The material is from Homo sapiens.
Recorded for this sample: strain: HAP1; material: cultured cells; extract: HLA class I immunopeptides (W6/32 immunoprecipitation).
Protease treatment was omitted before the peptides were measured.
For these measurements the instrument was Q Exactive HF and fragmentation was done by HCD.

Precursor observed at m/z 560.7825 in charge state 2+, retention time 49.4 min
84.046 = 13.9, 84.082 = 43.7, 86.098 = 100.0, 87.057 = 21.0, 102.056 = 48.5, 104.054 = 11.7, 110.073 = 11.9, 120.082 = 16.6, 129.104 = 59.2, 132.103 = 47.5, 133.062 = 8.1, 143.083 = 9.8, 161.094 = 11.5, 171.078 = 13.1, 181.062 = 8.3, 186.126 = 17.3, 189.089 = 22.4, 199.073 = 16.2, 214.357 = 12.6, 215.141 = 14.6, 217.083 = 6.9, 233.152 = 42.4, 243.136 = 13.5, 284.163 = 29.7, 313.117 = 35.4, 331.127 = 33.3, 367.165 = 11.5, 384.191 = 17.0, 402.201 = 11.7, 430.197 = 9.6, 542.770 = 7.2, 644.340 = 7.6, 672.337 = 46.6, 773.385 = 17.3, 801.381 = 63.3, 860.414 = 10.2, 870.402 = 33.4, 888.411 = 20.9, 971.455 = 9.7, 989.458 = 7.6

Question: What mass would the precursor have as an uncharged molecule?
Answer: The m/z less the proton mass (1.00728), all multiplied by 2, is 1119.550 Da.

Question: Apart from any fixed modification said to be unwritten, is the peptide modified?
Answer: The answer is no.

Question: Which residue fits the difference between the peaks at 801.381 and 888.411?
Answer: gap=87.030; residue=serine (S); residue mass=87.032

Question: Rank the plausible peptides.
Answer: RESGELESTL - 99%

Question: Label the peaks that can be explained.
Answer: 132.103 y1 +L; 233.152 y2 +T; 672.337 b6; 801.381 b7 +E; 888.411 b8 +S; 989.458 b9 +T; 215.141 y2-H2O; 870.402 b8-H2O; 971.455 b9-H2O; 644.340 a6; 773.385 a7; 860.414 a8; 161.094 ST-CO internal; 171.078 ST-H2O internal; 189.089 ST internal; 199.073 ES-H2O internal; 217.083 ES internal; 243.136 EL internal; 84.046 imm(E-H2O); 86.098 imm(L/I); 102.056 imm(E)

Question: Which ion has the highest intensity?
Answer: The ion at m/z 86.098 is imm(L/I), corresponding to the immonium ion of leucine or isoleucine.